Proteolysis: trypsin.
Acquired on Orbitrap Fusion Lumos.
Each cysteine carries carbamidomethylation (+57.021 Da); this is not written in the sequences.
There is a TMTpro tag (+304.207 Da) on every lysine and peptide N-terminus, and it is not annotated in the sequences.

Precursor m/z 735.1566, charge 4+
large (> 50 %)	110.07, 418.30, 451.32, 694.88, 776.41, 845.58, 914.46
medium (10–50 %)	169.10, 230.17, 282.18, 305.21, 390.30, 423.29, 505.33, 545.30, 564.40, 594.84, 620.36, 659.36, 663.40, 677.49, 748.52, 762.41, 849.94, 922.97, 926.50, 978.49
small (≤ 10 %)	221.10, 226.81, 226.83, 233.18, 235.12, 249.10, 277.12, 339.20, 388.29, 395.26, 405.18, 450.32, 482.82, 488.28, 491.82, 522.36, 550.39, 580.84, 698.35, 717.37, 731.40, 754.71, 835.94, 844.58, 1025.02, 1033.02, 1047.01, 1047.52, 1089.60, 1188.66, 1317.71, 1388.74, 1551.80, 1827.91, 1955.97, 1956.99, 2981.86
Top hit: TRDAINNVEAYFEQHPALLK
ID confidence: secure, 99%
Modifications: only the fixed ones; Elemental formula: C120[13C]14H211N31[15N]4O38; Explained intensity: 69%; Cleavages seen: 15 of 19; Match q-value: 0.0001; Neutral mass: 2936.597 Da
Fragment assignments: 110.07 [H immonium], 169.10 [internal PA], 235.12 [internal HP], 277.12 [internal FE], 282.18 [internal PAL], 305.21 [cleaved tag], 339.20 [b3++], 395.26 [internal PALL], 405.18 [internal FEQ], 423.29 [y5++], 451.32 [y1], 488.28 [b6++], 491.82 [y6++], 545.30 [b7++], 564.40 [y2], 594.84 [b8++], 659.36 [b9++], 677.49 [y3], 694.88 [b10++], 698.35 [b15+++], 731.40 [b4-NH3], 748.52 [y4], 776.41 [b11++], 845.58 [y5], 849.94 [b12++], 914.46 [b13++], 978.49 [b14++], 1047.01 [b15++], 1047.52 [b15++ iso1], 1089.60 [b7], 1188.66 [b8], 1317.71 [b9], 1388.74 [b10], 1551.80 [b11], 1827.91 [b13], 1955.97 [b14], 1956.99 [b14 iso1]